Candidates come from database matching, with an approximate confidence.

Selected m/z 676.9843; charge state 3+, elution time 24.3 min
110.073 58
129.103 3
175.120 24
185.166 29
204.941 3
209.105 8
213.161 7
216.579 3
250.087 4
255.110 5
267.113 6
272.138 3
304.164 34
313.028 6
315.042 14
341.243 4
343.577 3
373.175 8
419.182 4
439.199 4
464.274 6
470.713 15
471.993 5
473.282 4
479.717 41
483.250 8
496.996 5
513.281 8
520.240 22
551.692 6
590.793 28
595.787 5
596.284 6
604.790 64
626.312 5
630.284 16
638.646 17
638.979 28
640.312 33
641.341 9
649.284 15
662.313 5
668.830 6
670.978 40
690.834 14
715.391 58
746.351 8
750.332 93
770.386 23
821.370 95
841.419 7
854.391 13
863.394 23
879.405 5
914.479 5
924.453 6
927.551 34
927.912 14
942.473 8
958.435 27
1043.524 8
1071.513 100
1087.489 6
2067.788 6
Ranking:
1. N[Deamidated]RLQQEATEHATESEER (confidence 0.99)
Modifications: deamidation on N1
Molecular formula: C80H129N27O35
Protein's organism: Homo sapiens
Assigned peaks: 175.120 (y1 +R); 304.164 (y2 +E); 520.240 (y4 +SE); 649.284 (y5 +E); 750.332 (y6 +T); 821.370 (y7 +A); 958.435 (y8 +H); 479.717 (y8++); 630.284 (y11++ +ATE); 879.405 (y15++); 638.646 (y16+++ +R); 272.138 (b2 +N[Deamidated]R); 513.281 (b4 +LQ); 641.341 (b5 +Q); 770.386 (b6 +E); 841.419 (b7 +A); 942.473 (b8 +T); 1071.513 (b9 +E); 604.790 (b10++ +H); 640.312 (b11++ +A); 690.834 (b12++ +T); 863.394 (b15++ +ESE); 927.912 (b16++ +E); 470.713 (y8-H2O++); 255.110 (b2-NH3); 924.453 (b8-H2O); 595.787 (b10-H2O++); 596.284 (b10-NH3++); 746.351 (b13-H2O++); 854.391 (b15-H2O++); 914.479 (a8); 1043.524 (a9); 670.978 (precursor-H2O+++); 209.105 (internal HA); 267.113 (internal EH); 439.199 (internal ATEH); 110.073 (imm(H)); 638.979 (y16+++ 13C)

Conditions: The sample under study is from Homo sapiens. Fragmentation type: HCD.